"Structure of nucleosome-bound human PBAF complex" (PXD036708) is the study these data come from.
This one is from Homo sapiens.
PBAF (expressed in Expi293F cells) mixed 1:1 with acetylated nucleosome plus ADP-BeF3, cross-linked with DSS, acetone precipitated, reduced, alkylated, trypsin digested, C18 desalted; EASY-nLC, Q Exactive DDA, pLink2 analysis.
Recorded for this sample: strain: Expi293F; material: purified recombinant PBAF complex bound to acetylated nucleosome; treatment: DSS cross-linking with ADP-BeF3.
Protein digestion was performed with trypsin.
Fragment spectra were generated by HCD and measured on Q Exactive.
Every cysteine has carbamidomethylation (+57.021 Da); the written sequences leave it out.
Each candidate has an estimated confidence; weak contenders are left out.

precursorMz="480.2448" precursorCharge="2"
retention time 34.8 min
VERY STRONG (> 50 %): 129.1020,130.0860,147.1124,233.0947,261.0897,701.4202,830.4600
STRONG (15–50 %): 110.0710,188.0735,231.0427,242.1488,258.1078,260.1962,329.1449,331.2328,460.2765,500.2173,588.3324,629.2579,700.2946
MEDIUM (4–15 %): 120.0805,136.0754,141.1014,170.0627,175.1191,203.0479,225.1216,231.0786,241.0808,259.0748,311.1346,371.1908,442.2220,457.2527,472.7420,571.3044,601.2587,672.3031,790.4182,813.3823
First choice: M(ox)E(-h2o)IQEAIK 90%
Explained intensity: 60%
Protein match: SWI/SNF-related matrix-associated actin-dependent regulator of chromatin subfamily D member 2 (SMARCD2, Q92925)
Position in protein: 178-185
Species: Homo sapiens
Peak assignments: 129.1020 = y1-18 | 130.0860 = y1-17 | 147.1124 = y1 | 225.1216 = E(-h2o)I internal | 231.0786 = a2 | 242.1488 = IQ internal | 258.1078 = QE internal | 259.0748 = b2 | 260.1962 = y2 | 311.1346 = QEA-18 internal | 329.1449 = QEA internal | 331.2328 = y3 | 371.1908 = IQE internal | 460.2765 = y4 | 500.2173 = b4 | 571.3044 = y5-17 | 588.3324 = y5 | 629.2579 = b5 | 672.3031 = a6 | 700.2946 = b6 | 701.4202 = y6 | 813.3823 = b7